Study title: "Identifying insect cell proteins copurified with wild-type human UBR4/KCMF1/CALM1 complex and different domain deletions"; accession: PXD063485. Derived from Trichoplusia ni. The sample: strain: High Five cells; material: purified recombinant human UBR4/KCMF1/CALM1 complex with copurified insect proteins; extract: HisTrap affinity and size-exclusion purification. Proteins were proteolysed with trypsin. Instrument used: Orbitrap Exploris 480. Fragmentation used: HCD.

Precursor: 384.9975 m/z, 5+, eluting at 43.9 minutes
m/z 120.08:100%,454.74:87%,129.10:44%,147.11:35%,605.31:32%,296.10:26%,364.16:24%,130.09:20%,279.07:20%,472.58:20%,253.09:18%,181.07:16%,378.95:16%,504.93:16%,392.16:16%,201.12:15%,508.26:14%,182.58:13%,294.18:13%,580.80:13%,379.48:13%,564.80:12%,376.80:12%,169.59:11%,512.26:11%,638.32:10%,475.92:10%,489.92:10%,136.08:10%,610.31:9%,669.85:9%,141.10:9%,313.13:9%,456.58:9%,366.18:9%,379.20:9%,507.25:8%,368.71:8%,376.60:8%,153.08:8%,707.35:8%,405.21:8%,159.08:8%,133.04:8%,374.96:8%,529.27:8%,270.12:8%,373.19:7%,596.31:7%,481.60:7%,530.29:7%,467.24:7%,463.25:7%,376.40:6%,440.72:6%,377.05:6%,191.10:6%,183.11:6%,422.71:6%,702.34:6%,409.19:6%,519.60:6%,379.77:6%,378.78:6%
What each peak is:
120.08 → F immonium
129.10 → y1-H2O
130.09 → y1-NH3
133.04 → C(cam) immonium
147.11 → y1
153.08 → a1
181.07 → b1
253.09 → internal-HD
294.18 → y2
296.10 → b2
405.21 → y7(2+)
409.19 → b3
454.74 → y8(2+)
472.58 → y12(3+)
489.92 → b13(3+)
504.93 → y13(3+)
507.25 → b8(2+)
508.26 → internal-VRHD
512.26 → y9(2+)
605.31 → b5
Putative peptide: [Carbamyl]-HDIPVRHDVRAAGC[Carbamidomethyl]FK [probable]
Bonds covered: 11 of 15; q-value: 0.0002; Source protein: Cleavage and polyadenylation specificity factor subunit 2 (LOC113492478, A0A7E5VBS3); Position in protein: 438-453; Precursor neutral mass: 1919.951 Da; Order not shown by the fragments: R6-H7, R10-G13